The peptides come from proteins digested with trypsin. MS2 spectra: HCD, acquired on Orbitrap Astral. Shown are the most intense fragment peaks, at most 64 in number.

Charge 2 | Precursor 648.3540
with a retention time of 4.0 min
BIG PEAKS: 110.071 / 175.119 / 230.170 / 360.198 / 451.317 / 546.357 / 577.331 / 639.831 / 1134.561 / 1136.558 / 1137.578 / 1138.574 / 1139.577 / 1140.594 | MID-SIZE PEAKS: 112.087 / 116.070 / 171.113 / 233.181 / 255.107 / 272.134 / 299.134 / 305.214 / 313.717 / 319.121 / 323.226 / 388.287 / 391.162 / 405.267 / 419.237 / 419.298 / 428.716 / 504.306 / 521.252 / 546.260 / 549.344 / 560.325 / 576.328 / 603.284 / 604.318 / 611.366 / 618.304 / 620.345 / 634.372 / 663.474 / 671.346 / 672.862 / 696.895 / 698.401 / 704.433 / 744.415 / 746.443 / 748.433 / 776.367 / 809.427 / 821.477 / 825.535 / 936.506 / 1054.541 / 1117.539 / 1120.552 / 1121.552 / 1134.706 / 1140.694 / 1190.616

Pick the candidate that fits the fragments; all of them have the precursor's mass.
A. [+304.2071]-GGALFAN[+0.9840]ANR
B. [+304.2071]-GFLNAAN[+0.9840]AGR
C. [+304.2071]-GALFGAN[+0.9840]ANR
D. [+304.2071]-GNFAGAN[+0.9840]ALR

C, sequence [+304.2071]-GALFGAN[+0.9840]ANR.

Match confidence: 99%
Fragment ions: 175.119 y1, 360.198 y3, 546.260 y5, 603.284 y6, 546.357 b3, 821.477 b6, 936.506 b7, 272.134 y2-NH3, 639.831 p-NH3 2+, 391.162 int FGAN[+0.9840], 112.087 R-NH3 immonium, 305.214 tag ion